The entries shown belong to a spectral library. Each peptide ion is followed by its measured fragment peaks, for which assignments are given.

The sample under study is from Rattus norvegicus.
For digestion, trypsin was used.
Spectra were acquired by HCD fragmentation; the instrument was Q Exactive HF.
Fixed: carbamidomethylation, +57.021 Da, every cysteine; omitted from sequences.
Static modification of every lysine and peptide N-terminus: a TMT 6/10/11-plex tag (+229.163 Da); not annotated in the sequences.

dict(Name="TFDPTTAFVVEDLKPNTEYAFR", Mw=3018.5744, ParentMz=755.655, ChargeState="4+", mz=np.array([120.081,136.076,175.119,230.170,238.119,376.276,428.724,437.730,473.249,482.250,489.362,491.306,556.290,586.379,593.314,619.363,677.872,715.421,734.415,737.406,741.441,773.406,791.419,791.925,814.490,856.448,860.461,873.926,874.444,892.462,905.982,926.521,945.483,955.518,963.500,997.476,1014.586,1029.050,1110.572,1224.727]), intensity=np.array([100,21,16,50,14,67,69,37,60,11,14,11,15,13,65,15,17,20,38,13,12,11,14,24,16,43,15,11,22,11,80,20,11,35,46,66,18,21,19,12]), ann=["imm F","imm Y","y1+","whole tag","","","","","","","","","y4+","internal-DLK","b3+","","y9++","internal-EDLK","y10++","","","b5-H2O+","b5+","y11++","","y12++","","","","b6+","y13++","","b7-H2O+","y14++","b7+","y8+","","y15++","b8+",""])
P(correct): 0.99